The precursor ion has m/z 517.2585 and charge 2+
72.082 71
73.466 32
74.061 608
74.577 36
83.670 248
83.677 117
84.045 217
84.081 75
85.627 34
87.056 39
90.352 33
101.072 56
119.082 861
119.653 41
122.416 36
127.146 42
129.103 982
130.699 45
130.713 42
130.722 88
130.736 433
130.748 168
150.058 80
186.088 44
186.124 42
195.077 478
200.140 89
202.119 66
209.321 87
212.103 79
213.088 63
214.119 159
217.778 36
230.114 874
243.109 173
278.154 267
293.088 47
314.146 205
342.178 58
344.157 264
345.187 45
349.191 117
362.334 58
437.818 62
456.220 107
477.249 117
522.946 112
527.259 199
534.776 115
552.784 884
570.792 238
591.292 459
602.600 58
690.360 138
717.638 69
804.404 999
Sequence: TQNVNQAKM, 99%
PTMs: none
Monoisotopic mass: 1032.5022 Da
Error: +0.2 ppm
Share of listed intensity explained: 44%
Backbone bonds with an ion: 7 of 8
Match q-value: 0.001
Protein: Melanoma-associated antigen D1 (MAGED1, Q9Y5V3)
Protein's organism: Homo sapiens
Order not fixed by the main ion series: T1-Q2
Explained peaks: {"804.404": "y7", "230.114": "b2", "74.061": "a1", "591.292": "y5", "278.154": "y2", "344.157": "b3", "84.045": "imm(Q-NH3)", "314.146": "int(NQA)", "690.360": "y6", "349.191": "y3", "477.249": "y4", "456.220": "int(QNVN)", "150.058": "y1", "212.103": "b2-H2O", "84.081": "imm(K-NH3)", "72.082": "imm(V)", "202.119": "a2", "213.088": "b2-NH3", "342.178": "int(QNV)", "101.072": "imm(Q)", "87.056": "imm(N)"}

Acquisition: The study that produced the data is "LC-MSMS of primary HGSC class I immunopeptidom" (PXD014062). Sample organism: Homo sapiens. Prep note: protease digestion skipped. The instrument in this experiment was Q Exactive HF.